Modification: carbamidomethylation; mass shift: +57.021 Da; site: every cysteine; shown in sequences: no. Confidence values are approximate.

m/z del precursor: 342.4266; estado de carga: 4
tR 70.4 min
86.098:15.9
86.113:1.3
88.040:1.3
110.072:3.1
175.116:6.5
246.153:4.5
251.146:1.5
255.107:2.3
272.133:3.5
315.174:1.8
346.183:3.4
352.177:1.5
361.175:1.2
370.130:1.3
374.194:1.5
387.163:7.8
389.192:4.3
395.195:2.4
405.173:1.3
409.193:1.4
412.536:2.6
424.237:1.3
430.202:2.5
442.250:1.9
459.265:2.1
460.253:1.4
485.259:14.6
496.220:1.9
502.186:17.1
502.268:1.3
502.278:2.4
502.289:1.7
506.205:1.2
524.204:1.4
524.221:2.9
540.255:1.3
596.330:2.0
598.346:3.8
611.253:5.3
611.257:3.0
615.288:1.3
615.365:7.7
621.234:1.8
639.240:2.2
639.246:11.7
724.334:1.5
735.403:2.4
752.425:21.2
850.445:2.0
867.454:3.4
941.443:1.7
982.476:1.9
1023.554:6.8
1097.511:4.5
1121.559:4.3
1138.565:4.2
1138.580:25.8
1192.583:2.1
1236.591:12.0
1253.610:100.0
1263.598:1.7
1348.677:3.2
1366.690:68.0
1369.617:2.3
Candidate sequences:
  IDDRDHLGNRR	0.99
Mods: none | Formula: C54H91N23O19 | Precursor mass error: -6.5 ppm | Matched intensity: 77% | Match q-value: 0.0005 | Source protein: Bifunctional DNA-directed RNA polymerase subunit beta-beta' (rpoBC, O25806) | Location: 454-464 | Species: Helicobacter pylori | Residues the ladder does not order: G8-R10
What each peak is:
86.098:15.9 [imm L/I]
86.113:1.3 [unknown]
88.040:1.3 [imm D]
110.072:3.1 [imm H]
175.116:6.5 [y1]
246.153:4.5 [unknown]
251.146:1.5 [unknown]
255.107:2.3 [unknown]
272.133:3.5 [internal-DR]
315.174:1.8 [unknown]
346.183:3.4 [unknown]
352.177:1.5 [unknown]
361.175:1.2 [unknown]
370.130:1.3 [unknown]
374.194:1.5 [unknown]
387.163:7.8 [internal-DDR]
389.192:4.3 [unknown]
395.195:2.4 [unknown]
405.173:1.3 [unknown]
409.193:1.4 [internal-RDH]
412.536:2.6 [unknown]
424.237:1.3 [unknown]
430.202:2.5 [unknown]
442.250:1.9 [unknown]
459.265:2.1 [unknown]
460.253:1.4 [unknown]
485.259:14.6 [y4-17]
496.220:1.9 [unknown]
502.186:17.1 [internal-DDRD]
502.268:1.3 [unknown]
502.278:2.4 [unknown]
502.289:1.7 [y4]
506.205:1.2 [unknown]
524.204:1.4 [unknown]
524.221:2.9 [internal-DRDH]
540.255:1.3 [unknown]
596.330:2.0 [unknown]
598.346:3.8 [y5-17]
611.253:5.3 [unknown]
611.257:3.0 [unknown]
615.288:1.3 [unknown]
615.365:7.7 [y5]
621.234:1.8 [unknown]
639.240:2.2 [unknown]
639.246:11.7 [unknown]
724.334:1.5 [unknown]
735.403:2.4 [y6-17]
752.425:21.2 [y6]
850.445:2.0 [unknown]
867.454:3.4 [y7]
941.443:1.7 [unknown]
982.476:1.9 [unknown]
1023.554:6.8 [y8]
1097.511:4.5 [unknown]
1121.559:4.3 [y9-17]
1138.565:4.2 [unknown]
1138.580:25.8 [y9]
1192.583:2.1 [b10]
1236.591:12.0 [y10-17]
1253.610:100.0 [y10]
1263.598:1.7 [unknown]
1348.677:3.2 [unknown]
1366.690:68.0 [parent]
1369.617:2.3 [unknown]

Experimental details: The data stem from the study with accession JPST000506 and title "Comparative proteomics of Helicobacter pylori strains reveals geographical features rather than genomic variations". Experimental condition: organism: Helicobacter pylori. Digestion was done with trypsin.